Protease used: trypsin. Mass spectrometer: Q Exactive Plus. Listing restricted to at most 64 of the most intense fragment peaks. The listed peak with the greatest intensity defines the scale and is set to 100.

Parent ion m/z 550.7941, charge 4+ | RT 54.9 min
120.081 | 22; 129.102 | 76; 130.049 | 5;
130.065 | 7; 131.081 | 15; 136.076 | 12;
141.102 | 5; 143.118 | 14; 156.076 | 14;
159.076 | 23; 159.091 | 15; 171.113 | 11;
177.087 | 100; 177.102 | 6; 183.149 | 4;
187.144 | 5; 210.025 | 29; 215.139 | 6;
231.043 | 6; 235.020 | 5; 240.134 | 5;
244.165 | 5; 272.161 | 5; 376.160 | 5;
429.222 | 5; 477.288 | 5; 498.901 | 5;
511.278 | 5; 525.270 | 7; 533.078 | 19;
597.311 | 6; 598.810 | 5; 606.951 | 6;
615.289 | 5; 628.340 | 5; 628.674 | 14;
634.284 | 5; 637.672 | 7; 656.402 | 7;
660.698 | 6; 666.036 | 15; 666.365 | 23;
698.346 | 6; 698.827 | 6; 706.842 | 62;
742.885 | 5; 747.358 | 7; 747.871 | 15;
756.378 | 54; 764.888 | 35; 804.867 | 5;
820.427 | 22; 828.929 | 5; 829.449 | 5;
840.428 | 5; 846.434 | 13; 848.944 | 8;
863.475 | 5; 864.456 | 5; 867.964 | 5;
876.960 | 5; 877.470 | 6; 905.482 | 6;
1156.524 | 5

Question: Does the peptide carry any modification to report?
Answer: No, none.

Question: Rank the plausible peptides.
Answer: KQQGHRQWFTDVKITGISA (very strong, 99%)

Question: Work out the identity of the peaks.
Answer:
* 177.087 = y2
* 863.475 = b7
* 525.270 = b8++
* 598.810 = b9++
* 706.842 = b11++
* 756.378 = b12++
* 820.427 = b13++
* 876.960 = b14++
* 637.672 = b16+++
* 159.076 = y2-H2O
* 272.161 = y3-H2O
* 240.134 = b2-NH3
* 120.081 = b2-H2O++
* 846.434 = b7-NH3
* 747.871 = b12-NH3++
* 867.964 = b14-H2O++
* 143.118 = int GI-CO
* 171.113 = int GI
* 187.144 = int IT-CO
* 215.139 = int IT
* 159.091 = immonium W
* 877.470 = b14++ 13C

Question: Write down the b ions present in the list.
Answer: b7, b8, b9, b11, b12, b13, b14 and b16.

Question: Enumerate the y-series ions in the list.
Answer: y2.